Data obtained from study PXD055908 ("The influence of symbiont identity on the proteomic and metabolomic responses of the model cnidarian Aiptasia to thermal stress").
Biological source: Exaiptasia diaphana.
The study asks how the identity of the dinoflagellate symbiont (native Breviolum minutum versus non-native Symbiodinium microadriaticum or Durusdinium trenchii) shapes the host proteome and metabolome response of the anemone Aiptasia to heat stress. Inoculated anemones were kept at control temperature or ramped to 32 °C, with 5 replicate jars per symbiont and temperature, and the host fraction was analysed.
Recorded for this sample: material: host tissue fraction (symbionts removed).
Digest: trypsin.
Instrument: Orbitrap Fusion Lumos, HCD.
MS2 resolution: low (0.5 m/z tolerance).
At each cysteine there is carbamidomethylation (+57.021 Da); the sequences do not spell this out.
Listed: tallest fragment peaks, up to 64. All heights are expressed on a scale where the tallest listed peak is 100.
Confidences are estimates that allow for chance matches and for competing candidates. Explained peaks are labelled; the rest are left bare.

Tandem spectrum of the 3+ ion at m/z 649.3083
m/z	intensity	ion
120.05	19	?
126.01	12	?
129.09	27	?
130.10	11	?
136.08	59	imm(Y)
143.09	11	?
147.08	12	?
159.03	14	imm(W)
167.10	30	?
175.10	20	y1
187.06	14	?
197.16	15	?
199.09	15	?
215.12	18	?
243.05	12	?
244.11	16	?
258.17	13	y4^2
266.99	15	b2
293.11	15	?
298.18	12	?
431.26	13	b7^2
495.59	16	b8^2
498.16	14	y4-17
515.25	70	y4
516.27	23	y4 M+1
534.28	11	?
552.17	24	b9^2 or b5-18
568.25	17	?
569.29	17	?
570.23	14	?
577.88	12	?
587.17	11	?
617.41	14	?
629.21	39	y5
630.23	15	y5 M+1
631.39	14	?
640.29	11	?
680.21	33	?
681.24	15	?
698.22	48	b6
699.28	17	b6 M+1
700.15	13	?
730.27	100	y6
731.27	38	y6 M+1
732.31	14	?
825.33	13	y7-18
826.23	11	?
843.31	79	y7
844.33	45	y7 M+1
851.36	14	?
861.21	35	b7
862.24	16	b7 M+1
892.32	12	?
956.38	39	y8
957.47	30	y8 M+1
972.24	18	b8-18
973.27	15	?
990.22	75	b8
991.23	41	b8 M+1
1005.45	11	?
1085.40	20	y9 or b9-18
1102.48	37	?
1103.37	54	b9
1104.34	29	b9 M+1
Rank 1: EHSDTQYEILTNPGWR [99%]
PTMs: none | Formula: C85H124N24O29 | Share of listed intensity explained: 66% | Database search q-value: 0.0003 | Protein match: Uncharacterized protein (A0A913Y0X3) | Residues: 89-104 | Organism: Exaiptasia diaphana | Order not fixed by the main ion series: E1-H2, S3-Q6, P13-W15